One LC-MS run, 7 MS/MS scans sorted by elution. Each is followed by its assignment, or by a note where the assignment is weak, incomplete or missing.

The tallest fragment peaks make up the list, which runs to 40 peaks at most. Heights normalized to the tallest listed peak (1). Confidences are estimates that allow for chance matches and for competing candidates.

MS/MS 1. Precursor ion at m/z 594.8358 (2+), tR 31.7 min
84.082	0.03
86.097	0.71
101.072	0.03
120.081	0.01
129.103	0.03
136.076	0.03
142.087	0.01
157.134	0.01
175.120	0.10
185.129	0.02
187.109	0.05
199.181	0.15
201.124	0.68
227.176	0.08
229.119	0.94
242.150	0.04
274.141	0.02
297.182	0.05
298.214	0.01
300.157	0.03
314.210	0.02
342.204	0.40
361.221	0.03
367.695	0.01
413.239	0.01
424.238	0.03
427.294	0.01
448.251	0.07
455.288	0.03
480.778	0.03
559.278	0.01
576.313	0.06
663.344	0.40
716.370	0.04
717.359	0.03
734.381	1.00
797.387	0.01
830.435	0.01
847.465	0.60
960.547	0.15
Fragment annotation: 175.120: y1+; 361.221: y2+; 448.251: y3+; 576.313: y4+; 663.344: y5+; 734.381: y6+; 367.695: y6++; 847.465: y7+; 424.238: y7++; 960.547: y8+; 480.778: y8++; 229.119: b2+; 342.204: b3+; 455.288: b4+; 716.370: y6-H2O+; 717.359: y6-NH3+; 830.435: y7-NH3+; 201.124: a2+; 314.210: a3+; 427.294: a4+; 157.134: int(IA-CO); 185.129: int(IA); 199.181: int(LL-CO); 227.176: int(LL); 274.141: int(SK(+58.01)); 298.214: int(LIA); 86.097: L/I immonium; 101.072: Q immonium
Assignment: DLLIASQSK(+58.01)R [0.75]

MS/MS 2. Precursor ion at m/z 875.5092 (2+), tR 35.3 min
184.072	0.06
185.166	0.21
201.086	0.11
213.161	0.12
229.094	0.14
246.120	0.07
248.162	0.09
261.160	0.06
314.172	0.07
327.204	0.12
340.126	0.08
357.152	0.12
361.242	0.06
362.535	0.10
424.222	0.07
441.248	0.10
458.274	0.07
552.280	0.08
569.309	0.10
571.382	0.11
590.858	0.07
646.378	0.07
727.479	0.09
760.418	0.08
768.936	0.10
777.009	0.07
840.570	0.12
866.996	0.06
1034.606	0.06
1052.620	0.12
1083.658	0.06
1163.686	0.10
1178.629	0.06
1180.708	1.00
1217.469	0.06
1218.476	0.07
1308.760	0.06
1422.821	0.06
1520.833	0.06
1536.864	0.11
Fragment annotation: 248.162: y2+; 361.242: y3+; 571.382: y5+; 727.479: y6+; 840.570: y7+; 1083.658: y9+; 1180.708: y10+; 590.858: y10++; 1308.760: y11+; 1422.821: y12+; 1536.864: y13+; 768.936: y13++; 213.161: b2+; 327.204: b3+; 441.248: b4+; 569.309: b5+; 1178.629: b10+; 1163.686: y10-NH3+; 646.378: y11-NH3++; 760.418: y13-NH3++; 424.222: b4-NH3+; 552.280: b5-NH3+; 185.166: a2+; 229.094: int(NN); 357.152: int(NNQ)
Assignment: VINNQPNEIRPLLTK isolated at M+1 [0.99]
PTMs: none
Formula: C77H133N23O23
Explained intensity: 75%
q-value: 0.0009

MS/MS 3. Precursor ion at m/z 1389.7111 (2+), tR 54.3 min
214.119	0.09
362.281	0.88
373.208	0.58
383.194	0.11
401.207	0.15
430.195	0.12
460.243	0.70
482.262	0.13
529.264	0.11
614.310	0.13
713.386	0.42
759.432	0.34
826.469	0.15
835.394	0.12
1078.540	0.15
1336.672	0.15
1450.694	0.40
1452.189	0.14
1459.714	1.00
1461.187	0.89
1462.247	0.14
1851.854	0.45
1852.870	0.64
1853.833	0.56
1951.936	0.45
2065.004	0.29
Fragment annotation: 373.208: y3+; 460.243: y4+; 759.432: y7+; 1078.540: y10+; 1450.694: y13+; 1851.854: y17+; 401.207: b4+; 614.310: b6+; 713.386: b7+; 826.469: b8+; 383.194: b4-H2O+; 482.262: b5-H2O+; 430.195: int(ESVN); 1852.870: y17+ isotope
Assignment: AIESVNVIVGNTEDKEFGDVTVSPEK isolated at M+2 [0.50] or AIESVNVIVGN(+0.98)TEDKEFGDVTVSPEK isolated at M+1 [0.35]

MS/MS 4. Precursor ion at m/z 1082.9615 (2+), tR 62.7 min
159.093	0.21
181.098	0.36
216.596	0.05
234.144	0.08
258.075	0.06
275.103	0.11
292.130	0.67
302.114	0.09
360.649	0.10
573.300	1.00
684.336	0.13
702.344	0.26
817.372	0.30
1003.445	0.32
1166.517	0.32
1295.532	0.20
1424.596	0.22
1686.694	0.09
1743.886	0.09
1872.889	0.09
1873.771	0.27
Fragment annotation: 234.144: y2+; 573.300: y5+; 702.344: y6+; 817.372: y7+; 1003.445: y8+; 1166.517: y9+; 1424.596: y11+; 1686.694: y13+; 292.130: b2+; 684.336: y6-H2O+; 275.103: b2-NH3+; 302.114: int(WD); 159.093: W immonium
Assignment: YQWDFEEYWDEPNQSK isolated at M+1 [0.99]
PTMs: none
Formula: C100H126N22O33
Explained intensity: 76%
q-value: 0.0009

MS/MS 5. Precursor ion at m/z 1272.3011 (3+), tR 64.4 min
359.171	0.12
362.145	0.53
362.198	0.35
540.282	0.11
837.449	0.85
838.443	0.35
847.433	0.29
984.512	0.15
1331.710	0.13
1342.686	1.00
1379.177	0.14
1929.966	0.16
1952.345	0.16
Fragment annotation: 540.282: y4+; 837.449: y7+; 984.512: y8+; 1342.686: y11+; 847.433: b7+; 359.171: int(PNF)
Assignment: YRLPTSEPTTTTTTTSFGLNSSQPNFFPLSTTYR isolated at M+1 [0.50] or YRLPTSEPTTTTTTTSFGLN(+0.98)SSQPNFFPLSTTYR [0.05]

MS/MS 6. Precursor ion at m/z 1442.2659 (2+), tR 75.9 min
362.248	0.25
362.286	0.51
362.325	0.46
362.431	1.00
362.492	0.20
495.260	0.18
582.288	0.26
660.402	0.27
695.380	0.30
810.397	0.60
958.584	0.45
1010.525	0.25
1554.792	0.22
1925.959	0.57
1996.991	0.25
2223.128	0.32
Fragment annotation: 495.260: y4+; 582.288: y5+; 695.380: y6+; 810.397: y7+; 1010.525: y9+; 1554.792: y14+; 1925.959: y17+; 1996.991: y18+; 660.402: b6+; 958.584: b9+
Assignment: KGITFIVQALEEN(+0.98)STLQSIDLSSNFK [0.45] or KGITFIVQALEENSTLQ(+0.98)SIDLSSNFK [0.30]

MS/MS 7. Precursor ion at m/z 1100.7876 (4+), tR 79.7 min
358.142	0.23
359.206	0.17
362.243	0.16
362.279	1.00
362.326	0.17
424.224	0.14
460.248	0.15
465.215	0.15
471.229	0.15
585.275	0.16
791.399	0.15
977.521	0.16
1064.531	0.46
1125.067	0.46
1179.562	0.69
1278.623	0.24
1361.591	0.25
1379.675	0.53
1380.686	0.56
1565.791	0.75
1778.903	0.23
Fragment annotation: 359.206: y3+; 460.248: y4+; 977.521: y9+; 1064.531: y10+; 1179.562: y11+; 1278.623: y12+; 1379.675: y13+; 1565.791: y14+; 1778.903: y16+; 1125.067: y20++; 424.224: b3+; 1361.591: b11+; 358.142: int(PEM); 465.215: int(PYGF); 471.229: int(LPEM); 585.275: int(PEMIN); 1380.686: y13+ isotope
Assignment: LFYYEKEGDSEPYGFVNLPEMINVK(+58.01)TVDSGFELATPSR [0.35]

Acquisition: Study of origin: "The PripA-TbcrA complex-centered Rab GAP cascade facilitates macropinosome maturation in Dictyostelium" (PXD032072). The sample was taken from Dictyostelium discoideum. Digestion protease: trypsin. Acquisition: HCD on Q Exactive.